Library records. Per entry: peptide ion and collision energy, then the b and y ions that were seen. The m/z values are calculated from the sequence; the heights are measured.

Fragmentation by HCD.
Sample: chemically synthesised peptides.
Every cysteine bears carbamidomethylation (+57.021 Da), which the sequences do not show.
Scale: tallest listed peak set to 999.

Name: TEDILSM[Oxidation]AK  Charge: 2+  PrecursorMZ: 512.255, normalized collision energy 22
147.113 : 54 <y1>
218.150 : 19 <y2>
231.098 : 852 <b2>
346.124 : 426 <b3>
365.185 : 59 <y3>
397.210 : 16 <y7^2>
452.217 : 390 <y4>
459.209 : 220 <b4>
461.731 : 31 <y8^2>
565.301 : 579 <y5>
572.293 : 110 <b5>
659.325 : 28 <b6>
678.385 : 196 <y6>
793.412 : 999 <y7>
922.455 : 42 <y8>

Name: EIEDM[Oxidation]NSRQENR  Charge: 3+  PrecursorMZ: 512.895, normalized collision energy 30
175.119 : 26 <y1>
289.162 : 104 <y2>
351.686 : 33 <y5^2>
395.202 : 83 <y6^2>
452.223 : 213 <y7^2>
525.741 : 218 <y8^2>
546.263 : 22 <y4>
583.254 : 556 <y9^2>
647.776 : 999 <y10^2>

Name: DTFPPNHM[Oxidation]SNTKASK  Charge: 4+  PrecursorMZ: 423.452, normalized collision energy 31
145.097 : 34 <y4^3>
147.113 : 513 <y1>
217.082 : 436 <b2>
234.145 : 318 <y2>
305.182 : 353 <y3>
410.868 : 267 <y11^3>
433.277 : 136 <y4>
443.219 : 958 <y12^3>
510.251 : 294 <y9^2>
534.325 : 78 <y5>
567.272 : 261 <y10^2>
615.798 : 999 <y11^2>
648.367 : 71 <y6>
664.325 : 275 <y12^2>
735.400 : 310 <y7>
882.435 : 80 <y8>
1019.494 : 82 <y9>

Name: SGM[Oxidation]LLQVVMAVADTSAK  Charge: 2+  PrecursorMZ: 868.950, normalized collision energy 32
147.113 : 44 <y1>
218.150 : 30 <y2>
292.096 : 802 <b3>
305.182 : 86 <y3>
405.180 : 643 <b4>
406.230 : 219 <y4>
518.264 : 436 <b5>
521.257 : 161 <y5>
592.294 : 339 <y6>
646.323 : 195 <b6>
691.362 : 232 <y7>
745.391 : 237 <b7>
762.399 : 361 <y8>
844.460 : 101 <b8>
893.440 : 637 <y9>
975.500 : 47 <b9>
992.508 : 999 <y10>
1046.537 : 38 <b10>
1091.577 : 706 <y11>
1219.635 : 794 <y12>
1332.719 : 310 <y13>
1445.803 : 75 <y14>

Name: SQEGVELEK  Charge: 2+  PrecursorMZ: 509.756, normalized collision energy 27
147.113 : 62 <y1>
216.098 : 779 <b2>
276.155 : 63 <y2>
309.179 : 2 <y5^2>
337.690 : 3 <y6^2>
345.140 : 117 <b3>
389.239 : 94 <y3>
402.162 : 15 <b4>
402.211 : 2 <y7^2>
466.240 : 42 <y8^2>
518.282 : 141 <y4>
617.350 : 47 <y5>
630.273 : 7 <b6>
674.372 : 483 <y6>
743.357 : 4 <b7>
803.415 : 999 <y7>
872.400 : 4 <b8>
931.473 : 3 <y8>

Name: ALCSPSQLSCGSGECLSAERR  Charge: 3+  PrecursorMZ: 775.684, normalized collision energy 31
166.114 : 19 <y2^2>
175.119 : 67 <y1>
185.128 : 157 <b2>
309.670 : 11 <y5^2>
331.220 : 53 <y2>
345.159 : 109 <b3>
432.191 : 11 <b4>
446.227 : 20 <y7^2>
531.300 : 7 <y4>
539.259 : 14 <y9^2>
582.775 : 9 <y10^2>
611.286 : 39 <y11^2>
618.332 : 10 <y5>
691.301 : 79 <y12^2>
734.817 : 256 <y13^2>
744.334 : 9 <b7>
791.359 : 211 <y14^2>
855.388 : 99 <y15^2>
891.447 : 21 <y7>
898.904 : 189 <y16^2>
947.431 : 999 <y17^2>
990.947 : 565 <y18^2>
1070.962 : 440 <y19^2>
1077.511 : 8 <y9>
1161.503 : 8 <b11>
1221.564 : 10 <y11>
1468.627 : 11 <y13>

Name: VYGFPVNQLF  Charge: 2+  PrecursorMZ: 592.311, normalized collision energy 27
166.086 : 999 <y1>
263.139 : 541 <b2>
279.170 : 315 <y2>
320.160 : 736 <b3>
467.229 : 289 <b4>
521.272 : 110 <y4>
564.282 : 205 <b5>
663.350 : 369 <b6>
717.393 : 667 <y6>
777.393 : 185 <b7>
905.452 : 857 <b8>
1018.536 : 215 <b9>

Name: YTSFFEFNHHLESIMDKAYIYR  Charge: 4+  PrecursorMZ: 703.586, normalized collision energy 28
175.119 : 53 <y1>
265.118 : 226 <b2>
407.235 : 65 <y6^2>
451.266 : 32 <y3>
592.635 : 45 <y14^3>
614.330 : 139 <y4>
630.326 : 73 <y10^2>
679.672 : 79 <y16^3>
685.367 : 194 <y5>
694.848 : 193 <y11^2>
722.686 : 79 <y17^3>
751.390 : 62 <y12^2>
771.709 : 408 <y18^3>
819.919 : 47 <y13^2>
820.732 : 174 <y19^3>
849.742 : 999 <y20^3>
883.425 : 282 <y21^3>
888.448 : 76 <y14^2>
945.470 : 78 <y15^2>
1019.004 : 38 <y16^2>
1059.529 : 47 <y8>

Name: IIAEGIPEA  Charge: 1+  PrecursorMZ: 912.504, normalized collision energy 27
219.098 : 12 <y2>
227.175 : 53 <b2>
298.213 : 45 <b3>
316.150 : 759 <y3>
427.255 : 48 <b4>
429.234 : 39 <y4>
484.277 : 999 <b5>
486.256 : 9 <y5>
597.361 : 342 <b6>
615.298 : 10 <y6>
686.336 : 13 <y7>
694.413 : 9 <b7>
823.456 : 5 <b8>

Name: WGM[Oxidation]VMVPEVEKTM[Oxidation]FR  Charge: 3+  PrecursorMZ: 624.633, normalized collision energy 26
175.119 : 46 <y1>
244.108 : 141 <b2>
349.686 : 51 <y5^2>
391.143 : 280 <b3>
463.742 : 74 <y7^2>
490.212 : 38 <b4>
570.270 : 137 <y4>
576.790 : 999 <y9^2>
626.324 : 398 <y10^2>
691.844 : 619 <y11^2>
698.365 : 41 <y5>
720.321 : 81 <b6>
741.378 : 537 <y12^2>
814.896 : 320 <y13^2>
827.408 : 125 <y6>
843.407 : 509 <y14^2>
1152.572 : 428 <y9>